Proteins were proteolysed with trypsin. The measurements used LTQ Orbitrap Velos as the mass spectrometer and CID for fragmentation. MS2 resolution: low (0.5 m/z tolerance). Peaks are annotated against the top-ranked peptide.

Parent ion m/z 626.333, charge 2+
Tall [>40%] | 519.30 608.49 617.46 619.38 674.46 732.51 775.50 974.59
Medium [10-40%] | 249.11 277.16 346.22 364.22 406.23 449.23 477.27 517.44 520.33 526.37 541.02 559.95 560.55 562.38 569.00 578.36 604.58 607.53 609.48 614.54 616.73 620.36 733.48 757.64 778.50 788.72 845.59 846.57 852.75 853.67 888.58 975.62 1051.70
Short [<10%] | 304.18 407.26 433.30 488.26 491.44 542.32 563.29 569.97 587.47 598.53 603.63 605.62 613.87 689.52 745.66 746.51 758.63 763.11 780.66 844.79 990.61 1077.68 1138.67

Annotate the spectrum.
- y4, 488.26
- y6 +GE, 674.46
- y7 +T, 775.50
- y8 +L, 888.58
- y9 +Y, 1051.70
- y9^2, 526.37
- y10 +S, 1138.67
- b3 +ISY, 364.22
- b4 +L, 477.27
- b5 +T, 578.36
- b10, 1077.68
- b3-H2O, 346.22
- b7-H2O, 746.51

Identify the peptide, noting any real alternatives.
ISYLTGEDVVR
P(correct): 99%
Lower-ranked matches: n/a

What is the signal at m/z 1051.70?
The ion at m/z 1051.70 is y9, corresponding to the last 9 residues (YLTGEDVVR), charge 1+.

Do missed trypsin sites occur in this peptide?
No, none.

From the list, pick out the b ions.
b3, b4, b5 and b10.